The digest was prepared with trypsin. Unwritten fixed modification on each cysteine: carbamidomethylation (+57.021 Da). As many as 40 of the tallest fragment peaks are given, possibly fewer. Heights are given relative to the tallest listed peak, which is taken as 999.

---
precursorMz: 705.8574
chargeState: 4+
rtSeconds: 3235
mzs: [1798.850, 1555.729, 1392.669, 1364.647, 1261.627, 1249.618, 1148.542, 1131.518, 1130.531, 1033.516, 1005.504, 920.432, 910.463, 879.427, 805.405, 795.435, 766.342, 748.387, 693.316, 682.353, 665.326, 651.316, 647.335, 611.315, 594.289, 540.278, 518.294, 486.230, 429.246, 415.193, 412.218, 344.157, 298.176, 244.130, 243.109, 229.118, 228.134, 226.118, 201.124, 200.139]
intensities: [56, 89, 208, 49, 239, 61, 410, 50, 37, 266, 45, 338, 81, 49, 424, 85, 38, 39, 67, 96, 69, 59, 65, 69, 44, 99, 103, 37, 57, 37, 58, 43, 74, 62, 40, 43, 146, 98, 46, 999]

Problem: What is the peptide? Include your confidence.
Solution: NIPVTNQAAIDKYMIDLDGTENKEK (very high, 99%)

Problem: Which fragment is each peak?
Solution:
ion	m/z
a2	200.139
int VT	201.124
b2	228.134
int ID	229.118
int NQ	243.109
int DK	244.130
int PVT	298.176
int TNQ	344.157
int PVTN	412.218
int TNQA	415.193
y4	518.294
int PVTNQ	540.278
int PVTNQA	611.315
y5	647.335
y6	748.387
y7	805.405
y8	920.432
y9	1033.516
y10-H2O	1130.531
y10-NH3	1131.518
y10	1148.542
y11	1261.627
y12	1392.669
y13	1555.729
y15	1798.850

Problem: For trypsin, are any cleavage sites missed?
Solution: 2: after K12 and K23.

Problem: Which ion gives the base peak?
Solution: The ion observed at m/z 200.139 is a2. It represents the first 2 residues (NI), charge 1+, minus CO.

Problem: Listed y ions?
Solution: y4, y5, y6, y7, y8, y9, y10, y11, y12, y13 and y15.

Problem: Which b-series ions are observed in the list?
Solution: b2.